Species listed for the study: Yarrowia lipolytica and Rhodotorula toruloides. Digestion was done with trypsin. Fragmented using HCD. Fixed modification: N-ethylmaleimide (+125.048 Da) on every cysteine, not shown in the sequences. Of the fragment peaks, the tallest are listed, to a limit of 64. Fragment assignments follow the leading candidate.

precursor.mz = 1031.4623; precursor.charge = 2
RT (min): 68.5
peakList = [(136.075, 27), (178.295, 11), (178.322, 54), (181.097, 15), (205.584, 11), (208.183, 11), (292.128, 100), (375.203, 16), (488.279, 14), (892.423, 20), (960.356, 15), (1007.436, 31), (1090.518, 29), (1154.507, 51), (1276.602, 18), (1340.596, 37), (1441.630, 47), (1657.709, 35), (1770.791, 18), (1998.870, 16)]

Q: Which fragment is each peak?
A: 375.203 y3 +NNK; 488.279 y4 +L; 892.423 y7 +EQM(+15.99); 1007.436 y8 +D; 1154.507 y9 +F; 1340.596 y10 +W; 1441.630 y11 +T; 1657.709 y13 +SE; 1770.791 y14 +L; 292.128 b2 +YQ; 1090.518 y9-CH4SO; 136.075 immonium Y

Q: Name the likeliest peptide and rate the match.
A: YQLSETWFDEQM(+15.99)LNNK - very high, 99%

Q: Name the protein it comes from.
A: Clu domain-containing protein (FGENESH: predicted gene_2.689, A0A0K3C7H3, Rhodotorula toruloides), residues 1054 to 1069 (shared; other genes: 1).

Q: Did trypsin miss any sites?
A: Missed sites: 0.

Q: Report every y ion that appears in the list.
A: y3, y4, y7, y8, y9, y10, y11, y13 and y14.